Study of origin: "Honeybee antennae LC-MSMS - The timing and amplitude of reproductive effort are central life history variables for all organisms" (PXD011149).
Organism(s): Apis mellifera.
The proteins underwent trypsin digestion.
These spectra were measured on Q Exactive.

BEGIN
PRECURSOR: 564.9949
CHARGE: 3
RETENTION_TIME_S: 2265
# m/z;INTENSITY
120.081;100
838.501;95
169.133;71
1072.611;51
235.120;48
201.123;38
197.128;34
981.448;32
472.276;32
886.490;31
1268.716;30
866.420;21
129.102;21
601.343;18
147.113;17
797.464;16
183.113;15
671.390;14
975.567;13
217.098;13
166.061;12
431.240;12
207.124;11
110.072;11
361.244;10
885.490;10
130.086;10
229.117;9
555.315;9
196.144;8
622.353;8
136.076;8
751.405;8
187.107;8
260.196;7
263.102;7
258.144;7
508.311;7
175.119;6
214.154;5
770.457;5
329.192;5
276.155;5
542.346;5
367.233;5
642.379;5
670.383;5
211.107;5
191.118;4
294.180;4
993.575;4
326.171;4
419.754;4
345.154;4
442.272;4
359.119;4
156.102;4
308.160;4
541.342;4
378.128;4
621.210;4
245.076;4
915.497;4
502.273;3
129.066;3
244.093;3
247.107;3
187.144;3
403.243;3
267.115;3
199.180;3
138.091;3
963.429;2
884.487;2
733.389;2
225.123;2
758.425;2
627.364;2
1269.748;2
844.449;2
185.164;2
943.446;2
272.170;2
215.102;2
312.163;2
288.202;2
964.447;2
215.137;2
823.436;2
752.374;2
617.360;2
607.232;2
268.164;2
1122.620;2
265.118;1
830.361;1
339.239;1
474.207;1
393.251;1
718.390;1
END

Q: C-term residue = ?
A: Residue: lysine (K).

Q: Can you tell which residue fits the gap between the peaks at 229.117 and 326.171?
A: gap=97.054; residue=proline (P); residue mass=97.053

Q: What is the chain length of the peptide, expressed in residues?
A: 16 amino acid residues.

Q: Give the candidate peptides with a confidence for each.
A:
- EVPVPVPHPVAVPVEK 0.99

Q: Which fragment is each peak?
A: y1 147.113, y2 276.155, y4 472.276, y6 642.379, y8 838.501, y8^2+ 419.754, y9 975.567, y10 1072.611, y12 1268.716, b2 229.117, b3 326.171, b11 1122.620, y1-H2O 129.102, y1-NH3 130.086, y2-H2O 258.144, b2-H2O 211.107, b3-H2O 308.160, a2 201.123, internal PVA 268.164, internal PVP 294.180, internal PVAV 367.233, internal VPVP 393.251, internal PVPH 431.240, internal PHPVA 502.273, internal PHPVAV 601.343, internal PVPVPH 627.364, immonium H 110.072
Probably co-isolated: FDDENFTLK/2 at m/z 564.76, with y2 260.196, b2 263.102, y3 361.244, b3 378.128, y4 508.311, b5 621.210, y5 622.353, y7 866.420, y8 981.448